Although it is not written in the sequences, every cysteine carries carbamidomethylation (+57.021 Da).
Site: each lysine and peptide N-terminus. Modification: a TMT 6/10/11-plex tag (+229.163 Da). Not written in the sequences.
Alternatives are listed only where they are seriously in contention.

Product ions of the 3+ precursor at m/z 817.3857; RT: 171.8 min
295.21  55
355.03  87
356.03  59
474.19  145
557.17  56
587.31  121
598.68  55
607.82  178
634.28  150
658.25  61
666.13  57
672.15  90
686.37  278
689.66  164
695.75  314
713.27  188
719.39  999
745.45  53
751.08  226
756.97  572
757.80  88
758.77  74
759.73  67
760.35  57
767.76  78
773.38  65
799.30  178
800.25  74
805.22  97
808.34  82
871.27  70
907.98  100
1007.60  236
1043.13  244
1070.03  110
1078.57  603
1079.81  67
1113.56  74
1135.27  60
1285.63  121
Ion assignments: y2 +LY 295.21, b8 1113.56, b9^2+ +T 607.82, b10 +A 1285.63, b15^2+ 907.98, b17^2+ +QA 1007.60, b18^2+ +A 1043.13, b19^2+ +A 1078.57, b20^2+ +L 1135.27, b10-H2O^2+ 634.28
Leading candidate: EGNPEEDITADQTNAQAAALY (confidence 0.60)
Measured neutral mass: 2449.135 Da

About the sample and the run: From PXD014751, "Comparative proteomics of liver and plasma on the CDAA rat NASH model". The sample was prepared from Rattus norvegicus. Sample conditions: strain: Han Wistar (RjHan:WI); time: 12 weeks on diet; diet: CDAA and CSAA animals mixed in one TMT plex. Cleaved with trypsin. Which instrument and fragmentation? Orbitrap Fusion Lumos and CID. The fragment scans are low resolution (about ±0.5 m/z).